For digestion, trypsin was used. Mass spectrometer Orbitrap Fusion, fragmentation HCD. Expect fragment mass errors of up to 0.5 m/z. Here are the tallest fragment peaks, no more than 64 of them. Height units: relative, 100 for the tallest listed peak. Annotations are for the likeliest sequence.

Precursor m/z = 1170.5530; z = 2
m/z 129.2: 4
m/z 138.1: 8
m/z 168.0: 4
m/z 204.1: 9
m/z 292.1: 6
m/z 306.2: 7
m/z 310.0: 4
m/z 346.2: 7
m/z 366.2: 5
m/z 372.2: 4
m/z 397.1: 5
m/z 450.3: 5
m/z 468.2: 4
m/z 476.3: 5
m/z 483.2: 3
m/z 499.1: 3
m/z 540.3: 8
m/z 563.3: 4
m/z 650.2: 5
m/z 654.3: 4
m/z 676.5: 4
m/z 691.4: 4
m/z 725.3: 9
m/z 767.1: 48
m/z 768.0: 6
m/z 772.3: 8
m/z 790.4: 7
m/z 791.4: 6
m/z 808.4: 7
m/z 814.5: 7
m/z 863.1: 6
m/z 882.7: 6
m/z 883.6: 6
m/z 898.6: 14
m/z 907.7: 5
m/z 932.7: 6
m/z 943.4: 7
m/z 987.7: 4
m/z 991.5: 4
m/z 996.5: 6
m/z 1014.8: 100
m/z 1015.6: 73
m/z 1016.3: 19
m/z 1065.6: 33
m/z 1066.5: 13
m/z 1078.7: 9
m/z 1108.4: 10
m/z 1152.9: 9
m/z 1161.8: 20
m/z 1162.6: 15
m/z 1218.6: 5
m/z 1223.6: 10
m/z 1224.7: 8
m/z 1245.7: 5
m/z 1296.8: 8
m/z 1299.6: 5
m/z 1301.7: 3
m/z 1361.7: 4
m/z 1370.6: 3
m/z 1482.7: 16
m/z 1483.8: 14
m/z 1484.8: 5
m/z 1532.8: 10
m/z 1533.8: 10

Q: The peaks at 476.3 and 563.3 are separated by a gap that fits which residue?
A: The separation is 87.0, consistent with serine (S) at residue mass 87.0.

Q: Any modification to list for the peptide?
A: None.

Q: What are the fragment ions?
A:
346.2  y4
483.2  y5 +H
540.3  y6 +G
654.3  y7 +N
725.3  y8 +A
1065.6  y12
1223.6  y14 +SA
1532.8  y17 +PPD
767.1  y17(2+)
1078.7  y23(2+)
476.3  b4
563.3  b5 +S
650.2  b6 +S
808.4  b8 +AS
790.4  b8-18
1161.8  precursor-18(2+)
1066.5  y12 13C
1224.7  y14 13C
1533.8  y17 13C

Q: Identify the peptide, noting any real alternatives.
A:
#1 IAYQSSASPPDSAPGSVANGHGGGR (0.99)

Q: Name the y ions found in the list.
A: y4, y5, y6, y7, y8, y12, y14, y17 and y23.